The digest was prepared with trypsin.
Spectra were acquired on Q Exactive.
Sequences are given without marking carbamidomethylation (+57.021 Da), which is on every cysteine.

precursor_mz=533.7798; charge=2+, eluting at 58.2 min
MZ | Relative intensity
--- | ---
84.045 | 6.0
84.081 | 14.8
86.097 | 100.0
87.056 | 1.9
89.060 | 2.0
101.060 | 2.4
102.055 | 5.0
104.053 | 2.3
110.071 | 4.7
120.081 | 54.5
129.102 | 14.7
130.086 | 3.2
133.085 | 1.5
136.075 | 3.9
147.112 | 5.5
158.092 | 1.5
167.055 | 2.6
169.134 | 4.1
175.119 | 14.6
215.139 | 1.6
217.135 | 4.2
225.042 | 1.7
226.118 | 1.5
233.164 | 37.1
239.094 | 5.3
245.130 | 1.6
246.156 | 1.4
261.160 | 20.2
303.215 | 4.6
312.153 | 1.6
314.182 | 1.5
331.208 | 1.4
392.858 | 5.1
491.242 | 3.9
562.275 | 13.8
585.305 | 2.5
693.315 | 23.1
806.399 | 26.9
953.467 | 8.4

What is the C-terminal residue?
The residue is arginine (R).

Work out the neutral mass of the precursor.
1065.545 Da. Working: subtract the proton mass 1.00728 from the m/z, then multiply by 2.

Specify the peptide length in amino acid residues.
It has 9 residues.

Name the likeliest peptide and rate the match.
IFLMACGVR (confidence 0.99)

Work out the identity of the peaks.
y1 175.119 | y3 331.208 | y4 491.242 | y5 562.275 | y6 693.315 | y7 806.399 | y8 953.467 | b2 261.160 | y1-NH3 158.092 | y3-NH3 314.182 | a2 233.164 | int. LM-CO 217.135 | int. LM 245.130 | L/I immonium 86.097 | M immonium 104.053 | F immonium 120.081

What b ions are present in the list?
b2.